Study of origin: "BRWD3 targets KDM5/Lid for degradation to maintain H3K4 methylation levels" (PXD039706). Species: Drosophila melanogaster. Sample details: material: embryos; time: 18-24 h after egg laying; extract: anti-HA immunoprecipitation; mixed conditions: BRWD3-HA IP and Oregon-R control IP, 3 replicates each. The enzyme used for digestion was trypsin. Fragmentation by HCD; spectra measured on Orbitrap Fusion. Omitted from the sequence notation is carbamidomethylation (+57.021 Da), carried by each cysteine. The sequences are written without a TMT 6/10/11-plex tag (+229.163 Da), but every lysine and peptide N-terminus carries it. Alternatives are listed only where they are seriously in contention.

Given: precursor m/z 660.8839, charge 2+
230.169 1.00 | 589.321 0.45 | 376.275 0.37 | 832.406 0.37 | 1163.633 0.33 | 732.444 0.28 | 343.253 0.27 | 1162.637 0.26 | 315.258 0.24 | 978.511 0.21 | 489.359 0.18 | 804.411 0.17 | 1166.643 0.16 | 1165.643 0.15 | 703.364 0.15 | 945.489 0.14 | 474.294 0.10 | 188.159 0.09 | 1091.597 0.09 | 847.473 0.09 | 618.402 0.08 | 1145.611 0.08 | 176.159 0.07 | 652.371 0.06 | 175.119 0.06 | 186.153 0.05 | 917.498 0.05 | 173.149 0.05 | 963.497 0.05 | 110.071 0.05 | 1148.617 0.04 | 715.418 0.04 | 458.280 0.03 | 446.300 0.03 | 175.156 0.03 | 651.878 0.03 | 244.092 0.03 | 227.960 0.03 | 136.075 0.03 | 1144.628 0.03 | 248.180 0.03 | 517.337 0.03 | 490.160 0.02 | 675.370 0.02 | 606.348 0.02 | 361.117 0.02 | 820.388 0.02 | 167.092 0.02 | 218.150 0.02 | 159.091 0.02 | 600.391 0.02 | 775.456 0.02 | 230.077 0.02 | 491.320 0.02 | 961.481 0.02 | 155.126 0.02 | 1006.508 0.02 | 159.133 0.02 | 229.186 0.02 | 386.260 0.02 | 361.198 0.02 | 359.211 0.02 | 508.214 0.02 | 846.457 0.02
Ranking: {"LMDNEIK": "high"}
Calculated mass: 1319.7525 Da | Intensity explained: 69% | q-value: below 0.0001 | Protein: Tat-binding protein-1 (Rpt5, Q9XZC3) | Location: 40-46 | Precursor neutral mass: 1319.753 Da
Annotated peaks: 230.169 = cleaved tag; 589.321 = b(3); 376.275 = y(1); 832.406 = b(5); 732.444 = y(4); 343.253 = b(1); 315.258 = a(1); 978.511 = y(6); 489.359 = y(2); 804.411 = a(5); 703.364 = b(4); 945.489 = b(6); 474.294 = b(2); 847.473 = y(5); 618.402 = y(3); 652.371 = precursor-NH3 2+; 917.498 = a(6); 715.418 = y(4)-NH3; 446.300 = a(2); 651.878 = precursor-H2O 2+; 244.092 = internal NE; 490.160 = internal MDNE; 675.370 = a(4); 361.117 = internal MDN; 600.391 = y(3)-H2O; 230.077 = internal DN; 961.481 = y(6)-NH3